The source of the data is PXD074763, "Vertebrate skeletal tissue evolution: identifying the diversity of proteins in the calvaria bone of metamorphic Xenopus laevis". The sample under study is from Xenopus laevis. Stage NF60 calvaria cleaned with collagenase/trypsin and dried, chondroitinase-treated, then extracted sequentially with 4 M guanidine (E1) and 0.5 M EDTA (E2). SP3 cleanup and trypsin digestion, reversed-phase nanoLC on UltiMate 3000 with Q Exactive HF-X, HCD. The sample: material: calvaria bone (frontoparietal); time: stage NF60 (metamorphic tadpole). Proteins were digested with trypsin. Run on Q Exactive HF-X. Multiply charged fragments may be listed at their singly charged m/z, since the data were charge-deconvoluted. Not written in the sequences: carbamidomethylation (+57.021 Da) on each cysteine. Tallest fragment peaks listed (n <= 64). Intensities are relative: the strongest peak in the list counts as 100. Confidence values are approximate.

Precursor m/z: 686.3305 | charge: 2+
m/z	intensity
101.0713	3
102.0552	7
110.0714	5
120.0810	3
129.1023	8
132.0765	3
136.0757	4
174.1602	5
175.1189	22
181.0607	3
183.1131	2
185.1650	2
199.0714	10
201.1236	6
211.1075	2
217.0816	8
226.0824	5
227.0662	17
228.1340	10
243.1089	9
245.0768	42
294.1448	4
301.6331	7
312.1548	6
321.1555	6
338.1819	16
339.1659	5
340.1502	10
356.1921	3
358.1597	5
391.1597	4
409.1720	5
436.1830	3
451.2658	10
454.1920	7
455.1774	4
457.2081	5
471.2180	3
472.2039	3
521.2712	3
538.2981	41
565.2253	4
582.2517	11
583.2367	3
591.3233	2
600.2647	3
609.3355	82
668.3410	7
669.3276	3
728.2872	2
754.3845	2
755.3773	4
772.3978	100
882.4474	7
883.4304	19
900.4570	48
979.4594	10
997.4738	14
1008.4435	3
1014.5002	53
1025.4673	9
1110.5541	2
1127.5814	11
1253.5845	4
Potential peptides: {"EDLNQYASLYR": "very high"}
Elemental formula: C60H90N16O21
Error: -0.1 ppm
Matched intensity: 83%
Residues whose order the peaks leave open: E1-D2
Fragment ions:
101.0713	3	imm Q
102.0552	7	a1
110.0714	5	?
120.0810	3	?
129.1023	8	?
132.0765	3	?
136.0757	4	imm Y
174.1602	5	?
175.1189	22	y1
181.0607	3	?
183.1131	2	internal SL-H2O
185.1650	2	?
199.0714	10	?
201.1236	6	internal SL
211.1075	2	?
217.0816	8	a2
226.0824	5	?
227.0662	17	b2-H2O
228.1340	10	internal LN
243.1089	9	internal NQ
245.0768	42	b2
294.1448	4	?
301.6331	7	?
312.1548	6	?
321.1555	6	y2-NH3
338.1819	16	y2
339.1659	5	?
340.1502	10	b3-H2O
356.1921	3	internal LNQ
358.1597	5	b3
391.1597	4	?
409.1720	5	?
436.1830	3	?
451.2658	10	y3
454.1920	7	b4-H2O
455.1774	4	b4-NH3
457.2081	5	?
471.2180	3	internal DLNQ
472.2039	3	b4
521.2712	3	y4-NH3
538.2981	41	y4
565.2253	4	?
582.2517	11	b5-H2O
583.2367	3	b5-NH3
591.3233	2	y5-H2O
600.2647	3	b5
609.3355	82	y5
668.3410	7	?
669.3276	3	?
728.2872	2	?
754.3845	2	y6-H2O
755.3773	4	y6-NH3
772.3978	100	y6
882.4474	7	y7-H2O
883.4304	19	y7-NH3
900.4570	48	y7
979.4594	10	?
997.4738	14	y8-NH3
1008.4435	3	?
1014.5002	53	y8
1025.4673	9	?
1110.5541	2	y9-NH3
1127.5814	11	y9
1253.5845	4	?